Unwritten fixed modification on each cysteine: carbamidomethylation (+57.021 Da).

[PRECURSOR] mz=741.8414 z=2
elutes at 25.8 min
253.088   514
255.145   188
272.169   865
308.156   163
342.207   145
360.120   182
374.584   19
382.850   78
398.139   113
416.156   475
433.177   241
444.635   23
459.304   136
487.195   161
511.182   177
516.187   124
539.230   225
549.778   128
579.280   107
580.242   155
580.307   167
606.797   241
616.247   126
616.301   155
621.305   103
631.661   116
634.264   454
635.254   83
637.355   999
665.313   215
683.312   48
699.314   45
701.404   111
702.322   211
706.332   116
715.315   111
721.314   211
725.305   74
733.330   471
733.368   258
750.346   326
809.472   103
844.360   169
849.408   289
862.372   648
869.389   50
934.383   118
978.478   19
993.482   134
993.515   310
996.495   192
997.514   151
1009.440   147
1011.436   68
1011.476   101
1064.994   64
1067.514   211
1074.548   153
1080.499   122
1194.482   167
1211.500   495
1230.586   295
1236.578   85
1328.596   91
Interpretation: HDYAFVEFSDPR
Estimated probability: 0.99
Alternatives: none in contention
PTMs: none
Theoretical neutral mass: 1481.6575 Da
Bond coverage: 8 of 11
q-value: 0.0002
Observed mass: 1481.668 Da
Order not fixed by the main ion series: H1-D2, S9-D10, P11-R12
Peak identities: [(272.169, "y2"), (621.305, "y5"), (750.346, "y6"), (849.408, "y7"), (996.495, "y8"), (1067.514, "y9"), (1230.586, "y10"), (416.156, "b3"), (487.195, "b4"), (634.264, "b5"), (733.330, "b6"), (862.372, "b7"), (1009.440, "b8"), (1211.500, "b10"), (255.145, "y2-NH3"), (978.478, "y8-H2O"), (606.797, "y10-H2O 2+"), (1328.596, "y11-NH3"), (398.139, "b3-H2O"), (616.247, "b5-H2O"), (715.315, "b6-H2O"), (844.360, "b7-H2O")]

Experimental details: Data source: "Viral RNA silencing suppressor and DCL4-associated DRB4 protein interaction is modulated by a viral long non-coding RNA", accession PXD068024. The biological material was derived from Nicotiana benthamiana. Conditions of this sample: material: leaf; treatment: TurboID-EYFP-p14 (bait); extract: streptavidin enrichment of biotinylated proteins; dose: 200 µM biotin; time: 40 h post-infiltration plus 6 h biotin; method: timsTOF Pro 2, DDA. enzyme=trypsin.